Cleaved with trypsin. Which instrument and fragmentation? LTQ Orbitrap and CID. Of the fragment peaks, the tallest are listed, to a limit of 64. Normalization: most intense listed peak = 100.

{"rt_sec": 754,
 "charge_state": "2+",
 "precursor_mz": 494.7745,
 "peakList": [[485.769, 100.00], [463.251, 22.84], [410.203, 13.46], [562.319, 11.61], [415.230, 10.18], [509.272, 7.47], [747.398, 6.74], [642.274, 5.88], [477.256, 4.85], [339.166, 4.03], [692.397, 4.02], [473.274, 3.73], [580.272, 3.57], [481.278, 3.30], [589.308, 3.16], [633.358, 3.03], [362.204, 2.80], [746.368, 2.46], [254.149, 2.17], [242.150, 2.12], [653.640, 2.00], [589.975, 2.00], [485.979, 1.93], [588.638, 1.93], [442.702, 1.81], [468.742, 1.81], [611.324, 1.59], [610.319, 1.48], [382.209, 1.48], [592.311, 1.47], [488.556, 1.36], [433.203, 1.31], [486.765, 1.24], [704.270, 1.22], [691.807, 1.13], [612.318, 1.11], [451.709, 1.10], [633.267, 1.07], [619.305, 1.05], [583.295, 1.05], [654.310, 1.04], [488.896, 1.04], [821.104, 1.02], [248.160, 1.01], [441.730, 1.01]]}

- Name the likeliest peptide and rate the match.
  QLNAVTNTK (99%)

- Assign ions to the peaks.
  [(242.15, "b2"), (248.16, "y2"), (339.17, "b3-NH3"), (362.20, "y3"), (410.20, "b4-NH3"), (463.25, "y4"), (485.77, "prec-H2O++"), (509.27, "b5-NH3"), (562.32, "y5"), (610.32, "b6-NH3"), (633.36, "y6"), (747.40, "y7")]

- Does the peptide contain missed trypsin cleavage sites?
  None were missed.

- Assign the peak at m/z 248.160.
  Ion: y2. m/z: 248.160. Corresponds to the last 2 residues (TK), charge 1+.

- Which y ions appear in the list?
  y2, y3, y4, y5, y6 and y7.